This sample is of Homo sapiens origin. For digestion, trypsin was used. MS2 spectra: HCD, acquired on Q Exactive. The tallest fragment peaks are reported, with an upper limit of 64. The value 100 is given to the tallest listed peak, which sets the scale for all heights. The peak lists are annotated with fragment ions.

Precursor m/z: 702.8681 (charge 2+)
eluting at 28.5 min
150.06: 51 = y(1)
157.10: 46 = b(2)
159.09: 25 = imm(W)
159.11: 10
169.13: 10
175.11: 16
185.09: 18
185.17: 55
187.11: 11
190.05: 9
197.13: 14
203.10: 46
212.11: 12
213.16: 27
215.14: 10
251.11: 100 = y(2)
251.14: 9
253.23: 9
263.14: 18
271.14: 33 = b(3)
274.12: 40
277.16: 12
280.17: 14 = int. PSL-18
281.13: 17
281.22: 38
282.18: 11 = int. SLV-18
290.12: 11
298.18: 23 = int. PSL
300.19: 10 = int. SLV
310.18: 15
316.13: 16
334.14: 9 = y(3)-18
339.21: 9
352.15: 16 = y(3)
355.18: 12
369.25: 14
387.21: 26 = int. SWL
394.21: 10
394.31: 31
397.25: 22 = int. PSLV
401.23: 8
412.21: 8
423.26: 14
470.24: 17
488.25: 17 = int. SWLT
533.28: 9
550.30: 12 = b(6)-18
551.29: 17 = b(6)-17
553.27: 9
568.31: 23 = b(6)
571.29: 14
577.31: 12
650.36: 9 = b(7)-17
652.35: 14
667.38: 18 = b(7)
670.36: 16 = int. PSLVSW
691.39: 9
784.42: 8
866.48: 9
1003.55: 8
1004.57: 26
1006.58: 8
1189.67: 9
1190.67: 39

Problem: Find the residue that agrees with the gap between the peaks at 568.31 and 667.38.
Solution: The interval measures 99.07 and matches valine (V), residue mass 99.07.

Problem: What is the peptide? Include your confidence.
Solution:
  GVNPSLVSWLTTM | 99%

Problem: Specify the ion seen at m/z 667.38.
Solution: The ion b(7) gives the peak at m/z 667.38; it corresponds to the first 7 residues (GVNPSLV), charge 1+.

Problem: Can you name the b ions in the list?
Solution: b2, b3, b6 and b7.